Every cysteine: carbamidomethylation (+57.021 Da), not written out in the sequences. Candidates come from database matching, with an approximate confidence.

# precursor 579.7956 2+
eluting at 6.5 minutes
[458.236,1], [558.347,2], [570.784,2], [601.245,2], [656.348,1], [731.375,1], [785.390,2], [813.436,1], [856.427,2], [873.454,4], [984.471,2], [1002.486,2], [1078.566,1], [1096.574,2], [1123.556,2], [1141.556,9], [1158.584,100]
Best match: (+27.99)-KEAEDNLRR
Conf.: tentative
Neutral mass: 1157.577 Da
Peaks accounted for: 558.347: y_4, 570.784: prec-H2O(2+), 601.245: b_5, 656.348: y_5-NH3, 785.390: y_6-NH3, 856.427: y_7-NH3, 873.454: y_7, 984.471: b_8, 1002.486: y_8, 1158.584: prec

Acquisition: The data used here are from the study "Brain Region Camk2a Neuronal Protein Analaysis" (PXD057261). Species of origin: Mus musculus. Proteolytic enzyme: trypsin. Analysis was carried out on timsTOF Pro.